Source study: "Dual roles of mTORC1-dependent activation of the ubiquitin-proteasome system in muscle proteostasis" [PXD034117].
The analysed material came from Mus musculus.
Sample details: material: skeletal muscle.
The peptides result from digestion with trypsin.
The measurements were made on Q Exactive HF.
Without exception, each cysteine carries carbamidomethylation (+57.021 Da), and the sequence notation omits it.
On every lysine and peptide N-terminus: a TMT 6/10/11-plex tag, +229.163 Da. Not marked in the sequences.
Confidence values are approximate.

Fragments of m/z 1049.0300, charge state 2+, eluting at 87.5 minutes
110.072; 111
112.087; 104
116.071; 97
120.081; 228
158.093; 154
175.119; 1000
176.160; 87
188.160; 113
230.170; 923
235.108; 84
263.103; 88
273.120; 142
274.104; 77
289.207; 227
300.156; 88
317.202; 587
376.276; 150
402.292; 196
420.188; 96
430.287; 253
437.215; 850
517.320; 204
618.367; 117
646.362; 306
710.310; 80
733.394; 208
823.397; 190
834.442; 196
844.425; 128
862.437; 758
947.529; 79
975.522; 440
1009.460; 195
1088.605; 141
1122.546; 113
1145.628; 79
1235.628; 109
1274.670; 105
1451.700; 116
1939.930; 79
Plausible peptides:
* SLSESELIGELSADFDR 99%
Molecular formula: C87[13C]4H146N21[15N]O34; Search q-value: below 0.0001; Protein: Calpastatin (Cast, P51125); Residues: 442-458; Stretches of unproven order: S12-D14, F15-D16
Assigned peaks:
110.072; 111 [?]
112.087; 104 [immonium R-NH3]
116.071; 97 [?]
120.081; 228 [immonium F]
158.093; 154 [y1-NH3]
175.119; 1000 [y1]
176.160; 87 [?]
188.160; 113 [?]
230.170; 923 [cleaved tag]
235.108; 84 [DF-CO internal]
263.103; 88 [DF internal]
273.120; 142 [y2-NH3]
274.104; 77 [SAD internal]
289.207; 227 [a1]
300.156; 88 [IGE internal]
317.202; 587 [b1]
376.276; 150 [?]
402.292; 196 [a2]
420.188; 96 [y3-NH3]
430.287; 253 [b2]
437.215; 850 [y3]
517.320; 204 [b3]
618.367; 117 [a4]
646.362; 306 [b4]
710.310; 80 [y6]
733.394; 208 [b5]
823.397; 190 [y7]
834.442; 196 [a6]
844.425; 128 [b6-H2O]
862.437; 758 [b6]
947.529; 79 [a7]
975.522; 440 [b7]
1009.460; 195 [y9]
1088.605; 141 [b8]
1122.546; 113 [y10]
1145.628; 79 [b9]
1235.628; 109 [y11]
1274.670; 105 [b10]
1451.700; 116 [y13]
1939.930; 79 [?]